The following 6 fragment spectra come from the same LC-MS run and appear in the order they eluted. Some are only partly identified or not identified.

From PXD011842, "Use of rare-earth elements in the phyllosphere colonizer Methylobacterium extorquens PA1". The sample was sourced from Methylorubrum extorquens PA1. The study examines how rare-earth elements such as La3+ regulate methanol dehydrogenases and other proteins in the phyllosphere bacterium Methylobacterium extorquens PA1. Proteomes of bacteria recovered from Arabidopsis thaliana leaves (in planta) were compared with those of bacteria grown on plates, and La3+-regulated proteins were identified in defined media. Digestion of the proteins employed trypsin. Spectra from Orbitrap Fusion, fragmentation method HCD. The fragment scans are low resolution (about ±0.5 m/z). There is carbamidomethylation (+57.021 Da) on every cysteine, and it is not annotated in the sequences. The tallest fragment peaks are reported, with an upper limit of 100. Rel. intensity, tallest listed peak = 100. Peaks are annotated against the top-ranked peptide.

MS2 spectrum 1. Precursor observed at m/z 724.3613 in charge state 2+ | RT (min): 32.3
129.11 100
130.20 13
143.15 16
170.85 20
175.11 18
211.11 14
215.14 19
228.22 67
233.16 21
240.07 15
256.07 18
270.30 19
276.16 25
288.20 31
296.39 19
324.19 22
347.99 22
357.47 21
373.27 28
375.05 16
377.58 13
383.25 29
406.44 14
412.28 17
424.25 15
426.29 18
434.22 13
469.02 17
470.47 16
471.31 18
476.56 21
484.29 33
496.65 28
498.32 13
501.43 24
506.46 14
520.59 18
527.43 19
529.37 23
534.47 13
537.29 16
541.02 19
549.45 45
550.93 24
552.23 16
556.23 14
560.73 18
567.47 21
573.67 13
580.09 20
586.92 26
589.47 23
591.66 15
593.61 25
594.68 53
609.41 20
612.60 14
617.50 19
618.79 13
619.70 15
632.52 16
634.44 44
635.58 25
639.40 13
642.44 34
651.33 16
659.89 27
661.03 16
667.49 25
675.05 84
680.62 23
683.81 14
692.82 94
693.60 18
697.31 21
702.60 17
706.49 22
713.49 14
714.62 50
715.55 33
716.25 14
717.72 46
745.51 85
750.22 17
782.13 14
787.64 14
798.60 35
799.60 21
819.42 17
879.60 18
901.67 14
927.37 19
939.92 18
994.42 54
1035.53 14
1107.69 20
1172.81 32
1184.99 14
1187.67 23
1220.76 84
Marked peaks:
- 276.16: y2+ +EK
- 534.47: y4+ +EE
- 750.22: y6+ +DT
- 879.60: y7+ +E
- 994.42: y8+ +D
- 1107.69: y9+ +L
- 1220.76: y10+ +L
- 675.05: y11++ +K
- 228.22: b2+ +VK
- 1172.81: b10+
- 129.11: y1-H2O+
- 211.11: b2-NH3+
- 324.19: b3-NH3+
Plausible peptides:
1. VKLLDEDTEEEK: 98%

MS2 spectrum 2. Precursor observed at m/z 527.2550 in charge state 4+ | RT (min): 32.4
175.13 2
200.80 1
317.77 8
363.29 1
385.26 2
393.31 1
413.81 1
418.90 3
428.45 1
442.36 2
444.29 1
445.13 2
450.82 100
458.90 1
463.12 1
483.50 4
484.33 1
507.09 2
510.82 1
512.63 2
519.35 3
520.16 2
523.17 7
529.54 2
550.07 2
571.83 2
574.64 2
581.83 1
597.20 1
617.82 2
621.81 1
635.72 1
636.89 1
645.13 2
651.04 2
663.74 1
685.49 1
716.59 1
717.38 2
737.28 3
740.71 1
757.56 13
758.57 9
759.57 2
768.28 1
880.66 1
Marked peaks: nothing assigned
Plausible peptides: none found

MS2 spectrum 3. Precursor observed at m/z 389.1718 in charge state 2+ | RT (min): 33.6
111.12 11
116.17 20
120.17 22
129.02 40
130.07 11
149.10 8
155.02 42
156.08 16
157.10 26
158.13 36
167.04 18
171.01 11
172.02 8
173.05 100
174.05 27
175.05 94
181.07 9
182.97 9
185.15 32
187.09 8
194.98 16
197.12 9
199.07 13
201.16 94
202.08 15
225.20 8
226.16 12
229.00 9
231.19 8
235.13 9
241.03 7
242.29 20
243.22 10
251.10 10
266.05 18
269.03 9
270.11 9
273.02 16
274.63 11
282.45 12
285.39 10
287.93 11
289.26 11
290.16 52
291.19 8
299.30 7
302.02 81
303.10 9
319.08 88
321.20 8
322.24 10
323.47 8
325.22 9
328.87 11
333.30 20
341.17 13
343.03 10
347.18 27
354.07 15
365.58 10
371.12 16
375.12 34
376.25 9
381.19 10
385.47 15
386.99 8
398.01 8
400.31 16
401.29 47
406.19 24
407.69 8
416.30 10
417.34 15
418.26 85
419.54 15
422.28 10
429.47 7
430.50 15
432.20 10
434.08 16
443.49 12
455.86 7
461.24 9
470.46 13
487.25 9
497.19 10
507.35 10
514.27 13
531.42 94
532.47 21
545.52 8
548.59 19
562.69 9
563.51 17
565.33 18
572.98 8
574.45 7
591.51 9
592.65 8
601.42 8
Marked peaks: nothing assigned
Plausible peptides: unknown

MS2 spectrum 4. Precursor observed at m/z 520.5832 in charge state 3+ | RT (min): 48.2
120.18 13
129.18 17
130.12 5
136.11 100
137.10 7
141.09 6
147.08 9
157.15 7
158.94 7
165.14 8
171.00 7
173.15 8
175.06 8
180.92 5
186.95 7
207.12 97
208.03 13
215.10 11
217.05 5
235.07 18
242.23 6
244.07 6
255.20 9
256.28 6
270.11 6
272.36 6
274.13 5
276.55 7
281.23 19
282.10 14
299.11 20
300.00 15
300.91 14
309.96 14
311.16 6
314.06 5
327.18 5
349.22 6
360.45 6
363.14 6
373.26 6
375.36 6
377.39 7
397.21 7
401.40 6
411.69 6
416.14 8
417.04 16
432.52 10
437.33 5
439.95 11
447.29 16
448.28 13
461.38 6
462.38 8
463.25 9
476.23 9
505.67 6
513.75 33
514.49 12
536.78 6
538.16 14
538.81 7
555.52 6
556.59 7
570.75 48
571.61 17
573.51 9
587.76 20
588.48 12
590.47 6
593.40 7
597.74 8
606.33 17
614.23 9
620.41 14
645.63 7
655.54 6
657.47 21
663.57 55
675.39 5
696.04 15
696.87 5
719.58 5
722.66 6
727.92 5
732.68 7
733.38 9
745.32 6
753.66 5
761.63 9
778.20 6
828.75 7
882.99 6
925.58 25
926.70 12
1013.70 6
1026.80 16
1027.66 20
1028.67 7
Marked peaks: nothing assigned
Plausible peptides: unidentified

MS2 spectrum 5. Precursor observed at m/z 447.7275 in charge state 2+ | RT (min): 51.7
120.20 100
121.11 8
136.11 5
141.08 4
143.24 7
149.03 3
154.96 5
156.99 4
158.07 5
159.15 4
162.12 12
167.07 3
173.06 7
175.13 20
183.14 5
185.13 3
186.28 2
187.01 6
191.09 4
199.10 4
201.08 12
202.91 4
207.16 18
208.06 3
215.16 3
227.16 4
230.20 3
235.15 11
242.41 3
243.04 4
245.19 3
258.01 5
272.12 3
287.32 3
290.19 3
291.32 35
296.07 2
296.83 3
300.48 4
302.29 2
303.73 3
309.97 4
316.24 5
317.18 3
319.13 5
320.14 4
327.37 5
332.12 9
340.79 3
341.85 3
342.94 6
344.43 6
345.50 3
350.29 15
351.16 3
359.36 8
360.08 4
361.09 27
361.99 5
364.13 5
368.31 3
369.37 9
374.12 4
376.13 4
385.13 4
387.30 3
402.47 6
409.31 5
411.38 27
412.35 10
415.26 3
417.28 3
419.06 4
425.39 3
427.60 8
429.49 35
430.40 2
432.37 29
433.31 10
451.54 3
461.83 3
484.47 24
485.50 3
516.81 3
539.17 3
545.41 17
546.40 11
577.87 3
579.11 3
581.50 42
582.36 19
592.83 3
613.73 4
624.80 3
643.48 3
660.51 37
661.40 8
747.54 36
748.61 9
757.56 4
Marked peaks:
- 175.13: y1+ +R
- 361.09: y2+ +W
- 432.37: y3+ +A
- 545.41: y4+ +I
- 660.51: y5+ +D
- 747.54: y6+ +S
- 235.15: b2+ +FS
- 350.29: b3+ +D
- 332.12: b3-H2O+
- 207.16: a2+
- 351.16: b3+ isotope
- 361.99: y2+ isotope
- 433.31: y3+ isotope
- 661.40: y5+ isotope
- 748.61: y6+ isotope
Plausible peptides:
1. FSDIAWR: 95%

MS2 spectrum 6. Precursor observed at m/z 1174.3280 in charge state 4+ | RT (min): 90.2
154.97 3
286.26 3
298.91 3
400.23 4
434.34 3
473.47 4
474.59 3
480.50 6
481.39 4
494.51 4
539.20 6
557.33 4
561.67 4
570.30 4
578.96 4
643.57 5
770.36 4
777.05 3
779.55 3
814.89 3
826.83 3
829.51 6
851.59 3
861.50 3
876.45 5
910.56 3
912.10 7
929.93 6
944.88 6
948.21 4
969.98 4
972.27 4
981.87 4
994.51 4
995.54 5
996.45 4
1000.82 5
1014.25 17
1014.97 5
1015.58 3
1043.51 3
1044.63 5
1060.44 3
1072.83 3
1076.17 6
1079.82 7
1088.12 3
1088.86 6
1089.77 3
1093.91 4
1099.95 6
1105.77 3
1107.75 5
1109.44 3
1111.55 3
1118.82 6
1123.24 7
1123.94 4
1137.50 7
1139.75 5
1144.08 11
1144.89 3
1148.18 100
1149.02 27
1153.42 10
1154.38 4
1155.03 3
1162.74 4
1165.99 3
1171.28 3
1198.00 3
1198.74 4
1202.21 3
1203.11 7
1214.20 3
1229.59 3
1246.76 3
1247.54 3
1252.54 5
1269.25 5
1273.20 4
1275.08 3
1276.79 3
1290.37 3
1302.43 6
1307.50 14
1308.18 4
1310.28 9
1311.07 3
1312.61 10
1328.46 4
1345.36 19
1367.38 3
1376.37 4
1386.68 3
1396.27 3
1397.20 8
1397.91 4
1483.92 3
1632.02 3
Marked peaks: nothing assigned
Plausible peptides: no confident match